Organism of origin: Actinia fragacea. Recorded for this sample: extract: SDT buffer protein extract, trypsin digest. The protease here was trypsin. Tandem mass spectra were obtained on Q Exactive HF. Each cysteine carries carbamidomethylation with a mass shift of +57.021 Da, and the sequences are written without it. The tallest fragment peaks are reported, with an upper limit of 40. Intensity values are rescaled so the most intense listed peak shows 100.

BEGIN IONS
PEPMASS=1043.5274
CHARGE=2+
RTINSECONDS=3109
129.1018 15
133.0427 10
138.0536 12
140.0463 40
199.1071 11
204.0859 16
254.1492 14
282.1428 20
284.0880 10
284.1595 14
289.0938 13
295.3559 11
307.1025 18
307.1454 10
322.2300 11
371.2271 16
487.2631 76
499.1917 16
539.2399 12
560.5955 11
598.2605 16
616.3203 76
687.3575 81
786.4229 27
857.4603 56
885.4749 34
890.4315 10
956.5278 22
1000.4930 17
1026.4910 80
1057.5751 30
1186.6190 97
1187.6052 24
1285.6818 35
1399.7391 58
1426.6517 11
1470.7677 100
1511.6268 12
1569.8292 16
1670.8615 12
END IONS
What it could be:
1. GCPTTVANVETVAVAPAICR, near certain
Modifications: only the fixed ones | Molecular formula: C87H148N26O29S2 | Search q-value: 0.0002 | Source protein: NADH dehydrogenase [ubiquinone] flavoprotein 1, mitochondrial (LOC116304682, A0A6P8ITQ9) | Observed mass: 2085.040 Da | Order not fixed by the main ion series: G1-T4, P16-R20
Annotated peaks: y5 = 616.3203 | y6 = 687.3575 | y7 = 786.4229 | y8 = 857.4603 | y9 = 956.5278 | y10 = 1057.5751 | y11 = 1186.6190 | y12 = 1285.6818 | y13 = 1399.7391 | y14 = 1470.7677 | y15 = 1569.8292 | y16 = 1670.8615 | b5-H2O = 499.1917 | b6-H2O = 598.2605 | int PT = 199.1071 | int TVAV = 371.2271 | immonium C(cam) = 133.0427